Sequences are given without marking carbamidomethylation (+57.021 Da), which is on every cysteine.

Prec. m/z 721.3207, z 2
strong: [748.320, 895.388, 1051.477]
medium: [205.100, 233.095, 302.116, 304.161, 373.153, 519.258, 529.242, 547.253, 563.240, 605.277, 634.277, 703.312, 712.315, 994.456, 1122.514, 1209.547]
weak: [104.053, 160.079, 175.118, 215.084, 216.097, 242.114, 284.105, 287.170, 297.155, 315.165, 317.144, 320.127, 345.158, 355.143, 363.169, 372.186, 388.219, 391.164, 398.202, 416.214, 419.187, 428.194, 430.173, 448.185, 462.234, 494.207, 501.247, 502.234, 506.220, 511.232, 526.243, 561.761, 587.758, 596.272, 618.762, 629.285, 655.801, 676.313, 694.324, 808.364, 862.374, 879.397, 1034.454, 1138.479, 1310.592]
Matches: {"MTSAGVFNAGSDER": 0.99}
Modified residues: none; Elemental formula: C58H92N18O23S; Share of listed intensity explained: 89%; Bond coverage: 13 of 13
Identified fragments:
immonium M 104.053
y1 175.118
a2 205.100
b2-H2O 215.084
int. SAG 216.097
b2 233.095
b3-H2O 302.116
y2 304.161
int. SAGV 315.165
int. TSAG 317.144
b3 320.127
a4 363.169
b4-H2O 373.153
b4 391.164
y3 419.187
b5-H2O 430.173
b5 448.185
y4 506.220
a6 519.258
y10(2+) 526.243
b6-H2O 529.242
b6 547.253
y11(2+) 561.761
y5 563.240
y12-H2O(2+) 596.272
y12(2+) 605.277
y6 634.277
y13(2+) 655.801
b7-H2O 676.313
b7 694.324
precursor-H2O(2+) 712.315
y7 748.320
b8 808.364
b9-NH3 862.374
b9 879.397
y8 895.388
y9 994.456
y10-NH3 1034.454
y10 1051.477
y11 1122.514
b12 1138.479
y12 1209.547
y13 1310.592

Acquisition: Experimental condition: run type: standard. Frag. method: HCD. Origin: chemical peptide synthesis.